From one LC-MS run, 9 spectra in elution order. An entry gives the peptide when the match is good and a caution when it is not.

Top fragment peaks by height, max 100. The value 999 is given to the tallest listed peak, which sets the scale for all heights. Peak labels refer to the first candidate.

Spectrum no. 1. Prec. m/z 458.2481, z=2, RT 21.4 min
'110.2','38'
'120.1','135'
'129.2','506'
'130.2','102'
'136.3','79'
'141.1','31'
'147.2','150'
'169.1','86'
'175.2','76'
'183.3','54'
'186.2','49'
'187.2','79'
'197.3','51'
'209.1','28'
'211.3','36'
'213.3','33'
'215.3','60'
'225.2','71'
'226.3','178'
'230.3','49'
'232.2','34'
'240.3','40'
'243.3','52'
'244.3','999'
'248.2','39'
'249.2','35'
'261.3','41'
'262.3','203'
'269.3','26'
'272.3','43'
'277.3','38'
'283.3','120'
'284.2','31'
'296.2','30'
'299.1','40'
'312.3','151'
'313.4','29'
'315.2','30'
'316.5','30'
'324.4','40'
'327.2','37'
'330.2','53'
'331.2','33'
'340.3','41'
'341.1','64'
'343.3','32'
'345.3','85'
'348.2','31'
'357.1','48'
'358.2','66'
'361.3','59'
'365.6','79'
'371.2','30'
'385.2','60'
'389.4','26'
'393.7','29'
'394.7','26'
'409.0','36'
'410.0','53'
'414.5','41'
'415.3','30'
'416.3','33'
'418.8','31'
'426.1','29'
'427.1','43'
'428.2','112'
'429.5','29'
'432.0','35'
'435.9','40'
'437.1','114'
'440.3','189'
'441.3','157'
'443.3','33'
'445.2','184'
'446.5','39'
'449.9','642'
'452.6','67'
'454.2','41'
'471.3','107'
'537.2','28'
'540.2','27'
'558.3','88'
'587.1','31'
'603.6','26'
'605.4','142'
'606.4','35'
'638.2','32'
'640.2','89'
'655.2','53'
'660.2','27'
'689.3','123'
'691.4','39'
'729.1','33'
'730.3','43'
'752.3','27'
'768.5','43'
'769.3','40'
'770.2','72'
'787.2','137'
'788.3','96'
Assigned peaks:
129.2	y1-H2O
147.2	y1
169.1	b2-NH3
186.2	b2
225.2	b3-H2O
341.1	b4-NH3
348.2	y3
358.2	b4
428.2	y4-NH3
445.2	y4
454.2	b5-NH3
471.3	b5
558.3	y5
752.3	b8-NH3
Top hit: KGGDLPSNK, 99%
Molecular formula: C38H66N12O14
Cleavages seen: 5 of 8
From protein: Neurofascin (Nfasc, Q810U3)
Precursor neutral mass: 914.482 Da
Residues the ladder does not order: K1-G2, G3-D4, S7-N8

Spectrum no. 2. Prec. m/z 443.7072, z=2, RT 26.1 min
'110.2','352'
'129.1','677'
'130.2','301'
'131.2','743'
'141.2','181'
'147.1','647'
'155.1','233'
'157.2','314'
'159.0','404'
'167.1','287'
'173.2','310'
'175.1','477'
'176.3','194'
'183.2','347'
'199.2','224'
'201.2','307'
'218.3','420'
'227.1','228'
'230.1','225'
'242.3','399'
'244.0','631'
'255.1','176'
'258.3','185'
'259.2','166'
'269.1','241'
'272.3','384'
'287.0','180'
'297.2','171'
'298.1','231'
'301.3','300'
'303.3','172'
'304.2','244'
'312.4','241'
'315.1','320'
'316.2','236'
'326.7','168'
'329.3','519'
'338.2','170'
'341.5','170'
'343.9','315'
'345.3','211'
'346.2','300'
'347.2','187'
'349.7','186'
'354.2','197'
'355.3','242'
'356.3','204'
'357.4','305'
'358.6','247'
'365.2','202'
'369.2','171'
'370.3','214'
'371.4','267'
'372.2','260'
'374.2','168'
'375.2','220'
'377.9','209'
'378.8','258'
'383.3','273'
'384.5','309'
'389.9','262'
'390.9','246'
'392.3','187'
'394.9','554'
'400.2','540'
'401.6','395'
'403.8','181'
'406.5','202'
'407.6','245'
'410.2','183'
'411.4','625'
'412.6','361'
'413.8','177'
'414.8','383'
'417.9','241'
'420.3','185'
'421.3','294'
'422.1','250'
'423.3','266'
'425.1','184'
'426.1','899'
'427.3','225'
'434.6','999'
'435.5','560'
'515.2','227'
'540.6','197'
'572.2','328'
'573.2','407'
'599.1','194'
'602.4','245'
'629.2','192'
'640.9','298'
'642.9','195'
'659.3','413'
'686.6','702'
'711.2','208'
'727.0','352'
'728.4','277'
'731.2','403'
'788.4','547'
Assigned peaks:
157.2	y1-H2O
173.2	a2
175.1	y1
183.2	b2-H2O
201.2	b2
230.1	a3
258.3	b3
272.3	y2
297.2	b4-H2O
315.1	b4
329.3	y3
343.9	y8^2
354.2	b5-H2O
400.2	y4
434.6	prec-H2O^2
515.2	y5
572.2	y6
629.2	y7
686.6	y8
Top hit: EAGGGDAGPR, 99%
Molecular formula: C34H55N13O15
Cleavages seen: 8 of 9
From protein: Heat shock 70 kDa protein 12A (Hspa12a, Q8K0U4)
Precursor neutral mass: 885.400 Da
Residues the ladder does not order: E1-A2

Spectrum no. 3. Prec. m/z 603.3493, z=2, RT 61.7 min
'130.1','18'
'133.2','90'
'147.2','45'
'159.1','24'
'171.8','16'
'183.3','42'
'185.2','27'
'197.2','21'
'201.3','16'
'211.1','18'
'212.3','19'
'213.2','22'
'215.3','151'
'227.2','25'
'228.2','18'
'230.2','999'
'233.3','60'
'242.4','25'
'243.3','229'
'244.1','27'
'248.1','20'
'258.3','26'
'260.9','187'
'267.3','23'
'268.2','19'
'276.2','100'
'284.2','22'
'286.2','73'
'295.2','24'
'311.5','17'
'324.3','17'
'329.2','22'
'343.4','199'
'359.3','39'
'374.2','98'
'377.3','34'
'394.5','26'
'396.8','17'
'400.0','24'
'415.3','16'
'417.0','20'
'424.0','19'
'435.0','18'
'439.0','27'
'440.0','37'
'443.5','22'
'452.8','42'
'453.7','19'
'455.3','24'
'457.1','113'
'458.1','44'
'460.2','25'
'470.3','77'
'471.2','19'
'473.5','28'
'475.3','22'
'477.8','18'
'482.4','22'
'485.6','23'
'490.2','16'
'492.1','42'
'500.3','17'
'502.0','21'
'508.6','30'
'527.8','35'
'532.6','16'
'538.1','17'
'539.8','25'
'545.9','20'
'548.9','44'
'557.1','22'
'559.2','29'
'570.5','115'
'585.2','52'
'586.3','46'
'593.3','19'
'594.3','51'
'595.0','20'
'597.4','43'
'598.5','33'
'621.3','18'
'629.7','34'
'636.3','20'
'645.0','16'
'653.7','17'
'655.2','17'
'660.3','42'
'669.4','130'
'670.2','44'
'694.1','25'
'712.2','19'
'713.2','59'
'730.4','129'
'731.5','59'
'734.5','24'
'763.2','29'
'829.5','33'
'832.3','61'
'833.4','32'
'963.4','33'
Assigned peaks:
147.2	y1
243.3	y2-H2O
260.9	y2
329.2	b3
374.2	y3
832.3	b8
833.4	b8 iso1
Top hit: IQSGSFLVLNK, 75%
Precursor neutral mass: 1204.684 Da

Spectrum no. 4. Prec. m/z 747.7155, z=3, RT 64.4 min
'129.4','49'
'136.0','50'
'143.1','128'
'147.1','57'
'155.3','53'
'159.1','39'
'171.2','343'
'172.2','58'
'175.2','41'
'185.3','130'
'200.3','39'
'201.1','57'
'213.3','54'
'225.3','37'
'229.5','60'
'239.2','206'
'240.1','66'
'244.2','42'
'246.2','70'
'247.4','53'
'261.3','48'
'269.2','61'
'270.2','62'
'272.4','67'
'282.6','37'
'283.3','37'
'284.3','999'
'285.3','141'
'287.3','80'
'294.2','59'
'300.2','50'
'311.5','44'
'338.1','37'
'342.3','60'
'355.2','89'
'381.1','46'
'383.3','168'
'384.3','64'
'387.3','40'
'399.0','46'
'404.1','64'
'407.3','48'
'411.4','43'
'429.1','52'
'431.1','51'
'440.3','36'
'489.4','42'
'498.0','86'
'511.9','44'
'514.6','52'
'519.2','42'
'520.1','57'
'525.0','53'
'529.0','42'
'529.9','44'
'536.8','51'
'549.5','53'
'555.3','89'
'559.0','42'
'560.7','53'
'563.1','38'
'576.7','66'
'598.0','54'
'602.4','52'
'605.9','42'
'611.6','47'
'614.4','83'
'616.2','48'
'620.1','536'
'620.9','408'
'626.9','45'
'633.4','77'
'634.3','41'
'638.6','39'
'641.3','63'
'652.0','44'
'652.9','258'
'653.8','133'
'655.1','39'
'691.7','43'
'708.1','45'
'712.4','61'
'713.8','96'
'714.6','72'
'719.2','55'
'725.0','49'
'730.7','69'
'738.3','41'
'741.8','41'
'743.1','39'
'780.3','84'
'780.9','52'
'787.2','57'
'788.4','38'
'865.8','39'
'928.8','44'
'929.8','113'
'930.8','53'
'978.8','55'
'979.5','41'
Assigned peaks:
143.1	b2^2
147.1	y1
244.2	y2
440.3	y4
555.3	y5
713.8	y12^2
780.3	b13^2
Top hit: RQNTTSQC(+57.02)RAQNLQDPVPK, 55%
Precursor neutral mass: 2240.125 Da

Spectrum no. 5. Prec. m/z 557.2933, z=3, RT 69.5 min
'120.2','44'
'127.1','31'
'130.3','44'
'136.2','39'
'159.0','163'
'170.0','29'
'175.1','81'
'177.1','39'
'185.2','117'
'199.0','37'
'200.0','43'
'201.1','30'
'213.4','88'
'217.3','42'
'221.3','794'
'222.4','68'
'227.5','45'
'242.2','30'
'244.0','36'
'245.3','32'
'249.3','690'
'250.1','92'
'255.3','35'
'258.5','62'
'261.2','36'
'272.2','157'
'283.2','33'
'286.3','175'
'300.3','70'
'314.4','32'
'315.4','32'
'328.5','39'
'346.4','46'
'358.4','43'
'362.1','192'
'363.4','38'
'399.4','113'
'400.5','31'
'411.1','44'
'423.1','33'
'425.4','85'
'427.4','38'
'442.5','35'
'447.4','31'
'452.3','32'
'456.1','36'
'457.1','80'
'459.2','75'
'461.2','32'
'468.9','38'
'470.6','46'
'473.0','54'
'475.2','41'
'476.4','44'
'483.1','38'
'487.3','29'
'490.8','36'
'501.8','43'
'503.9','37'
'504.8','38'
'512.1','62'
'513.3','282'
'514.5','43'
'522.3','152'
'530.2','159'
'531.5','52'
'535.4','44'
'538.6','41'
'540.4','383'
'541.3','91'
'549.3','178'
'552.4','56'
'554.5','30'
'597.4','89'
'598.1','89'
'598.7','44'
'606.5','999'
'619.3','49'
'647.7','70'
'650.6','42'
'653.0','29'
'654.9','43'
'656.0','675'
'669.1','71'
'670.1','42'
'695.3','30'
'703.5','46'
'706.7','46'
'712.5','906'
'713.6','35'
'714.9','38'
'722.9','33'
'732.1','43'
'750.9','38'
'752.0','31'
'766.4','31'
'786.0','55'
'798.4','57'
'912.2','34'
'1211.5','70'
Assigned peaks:
175.1	y1
244.0	b3
457.1	b9^2
459.2	b5
540.4	b11^2
597.4	y11-H2O^2
606.5	y11^2
712.5	b14^2
798.4	b8
1211.5	y11
Top hit: ATANTELPNAPRTSAR, 85%
Molecular formula: C68H116N24O25
Cleavages seen: 7 of 15
From protein: Uncharacterized protein (9630028B13Rik, Q8BH25)
Precursor neutral mass: 1668.858 Da
Residues the ladder does not order: A1-A3, N4-T5, E6-P8, A10-P11, R12-S14

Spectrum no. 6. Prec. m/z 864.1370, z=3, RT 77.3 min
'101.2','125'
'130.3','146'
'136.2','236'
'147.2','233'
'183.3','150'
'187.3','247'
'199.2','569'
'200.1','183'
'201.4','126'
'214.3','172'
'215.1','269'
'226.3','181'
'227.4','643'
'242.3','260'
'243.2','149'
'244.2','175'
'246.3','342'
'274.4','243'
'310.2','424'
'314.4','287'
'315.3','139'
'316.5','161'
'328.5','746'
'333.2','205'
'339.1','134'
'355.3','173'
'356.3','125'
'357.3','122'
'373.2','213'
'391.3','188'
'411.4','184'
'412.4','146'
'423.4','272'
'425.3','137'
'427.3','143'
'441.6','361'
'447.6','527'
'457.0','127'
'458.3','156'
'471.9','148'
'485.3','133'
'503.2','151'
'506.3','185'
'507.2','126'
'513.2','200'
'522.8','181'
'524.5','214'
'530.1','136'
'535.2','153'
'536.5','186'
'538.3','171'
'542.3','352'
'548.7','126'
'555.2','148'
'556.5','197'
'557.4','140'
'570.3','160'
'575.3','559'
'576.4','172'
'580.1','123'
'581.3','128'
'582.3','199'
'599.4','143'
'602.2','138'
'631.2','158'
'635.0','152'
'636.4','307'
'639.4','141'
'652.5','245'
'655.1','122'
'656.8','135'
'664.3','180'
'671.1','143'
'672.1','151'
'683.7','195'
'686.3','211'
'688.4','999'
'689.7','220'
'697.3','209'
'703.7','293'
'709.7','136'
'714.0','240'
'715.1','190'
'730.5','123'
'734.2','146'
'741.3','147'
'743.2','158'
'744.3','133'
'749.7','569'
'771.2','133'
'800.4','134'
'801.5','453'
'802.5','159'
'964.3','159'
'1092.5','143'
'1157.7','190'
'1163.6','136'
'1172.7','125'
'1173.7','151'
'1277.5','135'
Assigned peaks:
136.2	imm(Y)
147.2	y1
199.2	a2
227.4	b2
246.3	y2
310.2	b3-H2O
328.5	b3
333.2	y3
423.4	b4-H2O
441.6	b4
447.6	y4
542.3	b5
575.3	y5
576.4	y5 iso1
599.4	b6
639.4	y11^2
688.4	y6
703.7	y12^2
714.0	b13^2
749.7	b14^2
801.5	y7
802.5	y7 iso1
1092.5	y9
1163.6	y10
1172.7	b21^2
Top hit: IITITGTQDQIQNAQYLLQNSVK at M+1, 90%
Molecular formula: C113H189N31O38
Cleavages seen: 16 of 22
Precursor neutral mass: 2589.389 Da (M+1 peak)
Residues the ladder does not order: T7-I11, Q15-Y16

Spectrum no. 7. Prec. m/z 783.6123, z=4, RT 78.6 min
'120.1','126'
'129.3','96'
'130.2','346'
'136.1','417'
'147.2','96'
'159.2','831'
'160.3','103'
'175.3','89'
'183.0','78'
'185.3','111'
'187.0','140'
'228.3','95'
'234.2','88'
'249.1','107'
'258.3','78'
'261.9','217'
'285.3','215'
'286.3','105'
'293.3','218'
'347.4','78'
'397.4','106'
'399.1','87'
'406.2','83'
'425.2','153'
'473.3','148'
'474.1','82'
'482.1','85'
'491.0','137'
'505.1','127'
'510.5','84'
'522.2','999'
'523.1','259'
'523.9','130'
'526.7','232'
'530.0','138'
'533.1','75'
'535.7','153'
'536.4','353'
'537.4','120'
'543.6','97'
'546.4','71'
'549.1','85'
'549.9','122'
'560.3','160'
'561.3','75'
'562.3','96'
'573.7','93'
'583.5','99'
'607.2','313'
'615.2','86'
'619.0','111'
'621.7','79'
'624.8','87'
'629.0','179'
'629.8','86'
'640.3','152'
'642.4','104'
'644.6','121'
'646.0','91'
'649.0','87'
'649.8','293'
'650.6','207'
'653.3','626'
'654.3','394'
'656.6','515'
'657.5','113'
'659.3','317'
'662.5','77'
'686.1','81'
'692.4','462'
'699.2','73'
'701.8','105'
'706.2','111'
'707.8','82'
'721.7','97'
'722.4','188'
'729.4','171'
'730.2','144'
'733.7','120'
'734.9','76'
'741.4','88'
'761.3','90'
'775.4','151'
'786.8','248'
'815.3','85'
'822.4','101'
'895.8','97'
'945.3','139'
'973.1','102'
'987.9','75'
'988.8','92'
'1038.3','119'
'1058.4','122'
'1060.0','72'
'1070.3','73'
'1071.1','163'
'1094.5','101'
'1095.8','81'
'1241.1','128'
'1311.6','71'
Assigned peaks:
120.1	imm(F)
136.1	imm(Y)
159.2	imm(W)
175.3	y1
285.3	b2
425.2	y3
522.2	y4
523.1	y4 iso1
530.0	y8^2
549.9	b9^2
607.2	b10^2
653.3	y5
656.6	b11^2
659.3	b16^3
692.4	b17^3
761.3	b6
815.3	b14^2
945.3	y7
987.9	b16^2
1058.4	y8
1311.6	b11
Top hit: FHFSEIHSLNVMEGC(+57.02)WVLYEMPSYR, 99%
Molecular formula: C143H203N35O39S3
Cleavages seen: 13 of 24
From protein: Gamma-crystallin B (Crygb, P04344)
Precursor neutral mass: 3130.420 Da
Residues the ladder does not order: F1-H2, F3-I6, H7-L9, M12-G14, C15-W16, Y19-E20, S23-Y24

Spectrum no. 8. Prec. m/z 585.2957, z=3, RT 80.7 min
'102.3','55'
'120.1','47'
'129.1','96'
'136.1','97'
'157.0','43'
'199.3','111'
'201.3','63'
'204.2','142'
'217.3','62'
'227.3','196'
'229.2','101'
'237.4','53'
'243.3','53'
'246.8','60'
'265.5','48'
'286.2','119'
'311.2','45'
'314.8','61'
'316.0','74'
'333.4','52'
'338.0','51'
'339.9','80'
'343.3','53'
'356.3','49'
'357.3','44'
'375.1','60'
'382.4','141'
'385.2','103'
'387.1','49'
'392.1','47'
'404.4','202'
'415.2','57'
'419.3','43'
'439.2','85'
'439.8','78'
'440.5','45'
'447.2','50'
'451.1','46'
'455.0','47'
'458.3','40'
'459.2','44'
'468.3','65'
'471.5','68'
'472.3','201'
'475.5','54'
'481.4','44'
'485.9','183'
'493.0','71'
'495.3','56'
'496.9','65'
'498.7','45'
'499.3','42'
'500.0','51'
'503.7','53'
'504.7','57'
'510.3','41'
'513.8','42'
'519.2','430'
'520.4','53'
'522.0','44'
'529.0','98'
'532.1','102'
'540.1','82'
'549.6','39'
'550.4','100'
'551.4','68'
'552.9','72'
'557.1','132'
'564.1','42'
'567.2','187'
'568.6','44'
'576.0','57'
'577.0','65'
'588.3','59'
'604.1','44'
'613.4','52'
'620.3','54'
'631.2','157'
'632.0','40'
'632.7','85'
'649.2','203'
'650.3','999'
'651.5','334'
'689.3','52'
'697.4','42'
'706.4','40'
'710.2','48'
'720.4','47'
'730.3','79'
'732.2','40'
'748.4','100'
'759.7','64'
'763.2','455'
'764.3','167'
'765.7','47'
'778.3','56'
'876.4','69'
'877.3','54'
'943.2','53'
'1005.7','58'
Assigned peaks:
129.1	a2 or y1-H2O
136.1	imm(Y)
157.0	b2
204.2	y2
286.2	b3
382.4	y7^2
385.2	b4
404.4	y4
439.2	b8^2 or y8^2
519.2	y5
520.4	y5 iso1
649.2	b6
650.3	y6
748.4	b7
763.2	y7
764.3	y7 iso1
876.4	y8
Top hit: VGEVTYVELLMDAEGK at M+1, 90%
Molecular formula: C77H125N17O27S
Cleavages seen: 11 of 15
Precursor neutral mass: 1752.865 Da (M+1 peak)
Residues the ladder does not order: V1-G2, T5-Y6, A13-E14, G15-K16

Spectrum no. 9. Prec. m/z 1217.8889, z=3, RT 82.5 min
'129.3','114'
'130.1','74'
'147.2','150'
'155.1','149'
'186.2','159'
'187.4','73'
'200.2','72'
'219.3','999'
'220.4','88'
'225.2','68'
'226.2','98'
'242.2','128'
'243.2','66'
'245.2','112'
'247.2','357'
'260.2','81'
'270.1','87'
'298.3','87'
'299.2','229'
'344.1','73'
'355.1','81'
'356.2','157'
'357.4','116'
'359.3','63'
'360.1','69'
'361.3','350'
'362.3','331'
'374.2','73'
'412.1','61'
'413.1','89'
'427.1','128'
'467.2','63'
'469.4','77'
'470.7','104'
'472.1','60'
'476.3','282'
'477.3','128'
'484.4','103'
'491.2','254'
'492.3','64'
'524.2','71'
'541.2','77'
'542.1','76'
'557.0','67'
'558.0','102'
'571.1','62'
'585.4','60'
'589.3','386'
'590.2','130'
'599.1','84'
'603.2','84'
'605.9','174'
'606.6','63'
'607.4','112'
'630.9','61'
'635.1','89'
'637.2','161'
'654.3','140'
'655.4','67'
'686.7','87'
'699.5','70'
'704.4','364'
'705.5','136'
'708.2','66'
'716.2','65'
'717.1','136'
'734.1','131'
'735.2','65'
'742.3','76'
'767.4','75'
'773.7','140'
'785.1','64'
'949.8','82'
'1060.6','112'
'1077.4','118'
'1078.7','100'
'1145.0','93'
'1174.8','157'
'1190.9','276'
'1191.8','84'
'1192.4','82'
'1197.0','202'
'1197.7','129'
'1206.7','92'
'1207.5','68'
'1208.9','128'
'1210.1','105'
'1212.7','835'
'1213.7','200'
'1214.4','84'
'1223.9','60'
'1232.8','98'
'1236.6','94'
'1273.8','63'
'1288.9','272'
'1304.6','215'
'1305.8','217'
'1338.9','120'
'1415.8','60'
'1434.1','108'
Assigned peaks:
147.2	y1
219.3	a2
242.2	y2-H2O
247.2	b2
260.2	y2
361.3	y3
476.3	y4
491.2	b4
492.3	b4 iso1
589.3	y5
590.2	y5 iso1
704.4	y6
705.5	y6 iso1
716.2	b6-H2O
717.1	y12^2 or b6-NH3
734.1	b6
735.2	b6 iso1
1060.6	y9-NH3
1077.4	y9
1174.8	b20^2
1208.9	y21^2
1236.6	b10
1304.6	y11
1305.8	y11 iso1
1415.8	y12-NH3
Top hit: M(+15.99)VDEDQDEEEEKDSILGQLQNLQNMDLDTIK, 99%
Molecular formula: C149H243N39O63S2
Cleavages seen: 12 of 30
From protein: Complexin-4 (Cplx4, Q80WM3)
Precursor neutral mass: 3650.645 Da
Residues the ladder does not order: M1-V2, D3-E4, D5-Q6, D7-E10, E11-Q20, N21-L22, Q23-M25

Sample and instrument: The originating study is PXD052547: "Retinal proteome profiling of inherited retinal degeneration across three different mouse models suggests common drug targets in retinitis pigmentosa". Species of origin: Mus musculus. The study profiles the retinal proteome of three inherited retinal degeneration mouse models (rd10, RhoP23H/WT and Rpe65 knockout) against age- and sex-matched wild-type mice to find shared disease pathways and drug targets in retinitis pigmentosa. Cohorts were raised at two institutions and measured in three facilities with data-dependent or data-independent acquisition. The runs here are P23H heterozygous retinas from one data-dependent acquisition cohort. The sample: material: retina; genotype: RhoP23H/WT heterozygous; health: retinitis pigmentosa model (autosomal dominant). Digested with trypsin. Peptides were fragmented with HCD and the spectra were recorded on Orbitrap Fusion Lumos. MS2 resolution: low (0.5 m/z tolerance).